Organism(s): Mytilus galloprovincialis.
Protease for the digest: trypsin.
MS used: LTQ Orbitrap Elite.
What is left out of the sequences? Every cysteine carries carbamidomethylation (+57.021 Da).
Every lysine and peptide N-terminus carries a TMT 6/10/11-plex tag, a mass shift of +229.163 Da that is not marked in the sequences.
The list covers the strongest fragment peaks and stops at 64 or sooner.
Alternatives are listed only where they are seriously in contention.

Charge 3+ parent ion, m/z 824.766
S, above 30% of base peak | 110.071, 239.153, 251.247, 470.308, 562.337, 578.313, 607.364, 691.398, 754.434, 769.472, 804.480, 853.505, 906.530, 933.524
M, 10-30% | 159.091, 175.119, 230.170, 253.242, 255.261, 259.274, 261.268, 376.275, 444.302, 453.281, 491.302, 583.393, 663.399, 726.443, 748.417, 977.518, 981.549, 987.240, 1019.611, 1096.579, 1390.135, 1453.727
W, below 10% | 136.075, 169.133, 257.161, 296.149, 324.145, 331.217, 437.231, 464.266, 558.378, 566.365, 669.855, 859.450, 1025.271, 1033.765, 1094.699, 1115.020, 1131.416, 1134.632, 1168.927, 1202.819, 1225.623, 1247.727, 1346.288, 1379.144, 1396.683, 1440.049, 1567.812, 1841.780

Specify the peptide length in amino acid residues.
Its length is 17 residues.

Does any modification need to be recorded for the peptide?
Negative.

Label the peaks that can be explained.
376.275 is y1 +K, 491.302 is y2 +D, 562.337 is y3 +A, 748.417 is y4 +W, 977.518 is y6 +TQ, 464.266 is b2 +SF, 578.313 is b3 +N, 691.398 is b4 +I, 804.480 is b5 +L, 933.524 is b6 +E, 1396.683 is b10, 859.450 is y5-NH3, 663.399 is a4, 159.091 is immonium W, 230.170 is cleaved tag

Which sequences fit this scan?
SFNILEFNSDVTQWADK - high
Looks chimeric with: TLYFVQDELDLHWIPVVR, charge 3, m/z 824.79; its peaks: 175.119 is y1, 444.302 is b2, 470.308 is y4, 583.393 is y5, 607.364 is b3, 754.434 is b4, 769.472 is y6, 853.505 is b5, 906.530 is y7, 1019.611 is y8, 1096.579 is b7, 1134.632 is y9, 1225.623 is b8, 1247.727 is y10